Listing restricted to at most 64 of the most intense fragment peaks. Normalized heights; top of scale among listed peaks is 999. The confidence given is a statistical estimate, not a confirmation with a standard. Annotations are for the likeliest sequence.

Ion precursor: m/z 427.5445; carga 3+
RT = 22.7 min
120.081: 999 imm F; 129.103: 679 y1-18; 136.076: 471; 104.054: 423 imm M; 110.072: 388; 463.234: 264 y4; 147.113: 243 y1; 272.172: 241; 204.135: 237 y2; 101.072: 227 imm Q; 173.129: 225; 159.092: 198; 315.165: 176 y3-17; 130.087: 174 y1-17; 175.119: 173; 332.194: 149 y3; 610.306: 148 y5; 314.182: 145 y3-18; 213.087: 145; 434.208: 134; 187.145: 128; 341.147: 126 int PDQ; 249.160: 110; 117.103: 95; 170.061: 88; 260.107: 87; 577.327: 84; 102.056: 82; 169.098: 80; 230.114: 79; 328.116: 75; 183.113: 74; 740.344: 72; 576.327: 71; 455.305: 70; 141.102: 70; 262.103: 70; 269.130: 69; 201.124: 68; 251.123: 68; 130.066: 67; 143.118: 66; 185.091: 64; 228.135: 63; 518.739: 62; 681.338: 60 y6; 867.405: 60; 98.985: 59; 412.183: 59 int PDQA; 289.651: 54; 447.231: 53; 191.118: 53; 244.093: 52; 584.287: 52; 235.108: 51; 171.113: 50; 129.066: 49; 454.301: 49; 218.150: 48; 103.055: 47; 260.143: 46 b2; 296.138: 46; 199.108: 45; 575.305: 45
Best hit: MKPDQAFMQGK (good, 90%)
Modified residues: none | Chemical formula: C55H89N15O16S2 | Explained intensity: 47% | Backbone bonds with an ion: 7 of 10 | Observed mass: 1279.612 Da | Order taken from the database: M1-K2, P3-Q5

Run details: Cleaved with trypsin. Ion dissociation was performed by HCD.